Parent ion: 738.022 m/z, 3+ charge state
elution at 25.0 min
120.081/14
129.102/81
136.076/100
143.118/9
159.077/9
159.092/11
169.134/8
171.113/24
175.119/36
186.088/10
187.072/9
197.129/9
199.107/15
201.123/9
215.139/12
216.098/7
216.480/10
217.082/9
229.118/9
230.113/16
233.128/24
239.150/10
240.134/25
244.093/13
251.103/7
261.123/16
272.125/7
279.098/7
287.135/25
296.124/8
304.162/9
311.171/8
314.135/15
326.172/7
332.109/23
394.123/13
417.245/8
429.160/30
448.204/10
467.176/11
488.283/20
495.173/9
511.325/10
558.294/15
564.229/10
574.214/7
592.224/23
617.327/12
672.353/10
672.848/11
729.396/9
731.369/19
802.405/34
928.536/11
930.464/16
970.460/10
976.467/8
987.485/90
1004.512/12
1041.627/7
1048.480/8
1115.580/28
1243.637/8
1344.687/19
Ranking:
1. YPTDDYITQKGQANEAIER	high
Mods: none | Calculated mass: 2211.0444 Da | Cleavages seen: 15 of 18 | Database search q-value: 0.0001 | Source protein: Rab GDP dissociation inhibitor (AA0117_g1274, A0A177DZI0) | Specificity: one end was not made by the enzyme | Order not shown by the fragments: Y1-P2, T3-D5
Identified fragments: 136.08 [Imm-Y] | 171.11 [int PT-CO] | 175.12 [y1] | 186.09 [int GQ] | 197.13 [int IT-H2O] | 199.11 [int PT] | 215.14 [int IT] | 216.10 [int NE-CO] | 217.08 [int TD] | 230.11 [int TQ] | 233.13 [a2] | 244.09 [int NE] | 251.10 [int DY-CO] | 261.12 [b2] | 279.10 [int DY] | 287.14 [y2-NH3] | 296.12 [int PTD-H2O] | 304.16 [y2] | 314.14 [int PTD] | 332.11 [int TDD] | 394.12 [int DDY] | 417.25 [y3] | 429.16 [int PTDD] | 488.28 [y4] | 495.17 [int TDDY] | 558.29 [y10++] | 564.23 [a5] | 574.21 [b5-H2O] | 592.22 [b5] | 617.33 [y5] | 672.85 [y12++] | 729.40 [y13++] | 731.37 [y6] | 802.41 [y7] | 930.46 [y8] | 970.46 [y9-NH3] | 976.47 [y17++] | 987.49 [y9] | 1115.58 [y10] | 1243.64 [y11] | 1344.69 [y12]

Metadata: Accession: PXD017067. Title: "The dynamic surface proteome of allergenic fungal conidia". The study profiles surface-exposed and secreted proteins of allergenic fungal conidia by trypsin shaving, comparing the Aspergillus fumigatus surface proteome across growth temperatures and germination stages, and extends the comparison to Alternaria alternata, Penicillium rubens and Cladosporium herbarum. Digestion: trypsin. The instrument was Q Exactive.